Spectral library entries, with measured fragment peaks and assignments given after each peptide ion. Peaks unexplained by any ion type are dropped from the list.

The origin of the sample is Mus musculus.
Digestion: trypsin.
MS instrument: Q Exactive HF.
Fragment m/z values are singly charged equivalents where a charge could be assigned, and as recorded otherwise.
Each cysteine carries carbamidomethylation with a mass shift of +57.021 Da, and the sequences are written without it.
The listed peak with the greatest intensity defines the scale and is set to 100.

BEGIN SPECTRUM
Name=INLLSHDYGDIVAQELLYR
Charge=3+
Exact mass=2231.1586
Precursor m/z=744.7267
1340.6926  6 b12
1241.6168  44 b11
1128.5327  97 b10
1104.6471  4 y9
991.5586  22 y8
892.4893  100 y7
821.4521  56 y6
693.3944  29 y5
564.7714  18 b10++
564.3506  23 y4
451.2665  15 y3
402.2249  3 y6-H2O++
341.2180  7 b3
338.1823  10 y2
329.1458  2 int AQE
321.1561  2 y2-NH3
243.1344  3 int EL
228.1344  14 b2
227.1755  4 int LL
200.1028  4 int AQ
175.1193  15 y1
END SPECTRUM
Estimated confidence: 0.99